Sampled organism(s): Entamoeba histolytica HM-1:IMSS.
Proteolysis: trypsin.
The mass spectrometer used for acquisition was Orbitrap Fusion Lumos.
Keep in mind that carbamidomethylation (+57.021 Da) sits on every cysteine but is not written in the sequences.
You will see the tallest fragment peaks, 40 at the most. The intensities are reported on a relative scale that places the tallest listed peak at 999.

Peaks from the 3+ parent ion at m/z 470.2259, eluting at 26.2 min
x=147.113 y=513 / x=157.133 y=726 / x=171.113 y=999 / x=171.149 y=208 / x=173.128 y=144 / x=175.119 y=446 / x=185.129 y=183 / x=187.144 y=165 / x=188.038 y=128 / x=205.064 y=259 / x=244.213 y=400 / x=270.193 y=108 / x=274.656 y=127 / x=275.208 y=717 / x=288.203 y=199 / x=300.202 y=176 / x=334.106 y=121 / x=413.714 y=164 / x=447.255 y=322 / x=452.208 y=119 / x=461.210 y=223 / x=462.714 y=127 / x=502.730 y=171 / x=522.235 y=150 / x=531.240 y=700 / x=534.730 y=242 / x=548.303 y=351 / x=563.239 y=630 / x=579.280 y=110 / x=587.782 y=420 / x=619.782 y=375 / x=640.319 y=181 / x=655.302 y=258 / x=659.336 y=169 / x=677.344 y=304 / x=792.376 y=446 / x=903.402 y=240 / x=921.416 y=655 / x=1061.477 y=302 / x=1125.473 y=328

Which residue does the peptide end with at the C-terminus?
Residue: lysine (K).

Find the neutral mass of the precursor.
The neutral mass is 1407.656 Da, from (m/z − 1.00728) × 3.

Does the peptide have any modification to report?
Affirmative: oxidation on M5.

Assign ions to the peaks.
147.113 (y1) | 275.208 (y2) | 447.255 (y4) | 548.303 (y5) | 274.656 (y5++) | 677.344 (y6) | 792.376 (y7) | 921.416 (y8) | 461.210 (y8++) | 534.730 (y9++) | 1125.473 (y10) | 563.239 (y10++) | 619.782 (y11++) | 655.302 (y12++) | 171.113 (b2) | 659.336 (y6-H2O) | 903.402 (y8-H2O) | 452.208 (y8-H2O++) | 502.730 (y9-CH4SO++) | 1061.477 (y10-CH4SO) | 531.240 (y10-CH4SO++) | 587.782 (y11-CH4SO++) | 157.133 (internal AL-CO) | 185.129 (internal AL) | 205.064 (internal GM[Oxidation]) | 334.106 (internal GM[Oxidation]E)

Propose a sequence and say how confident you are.
VALGM[Oxidation]EDETGDKK 0.99

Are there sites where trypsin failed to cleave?
1 missed: after K12.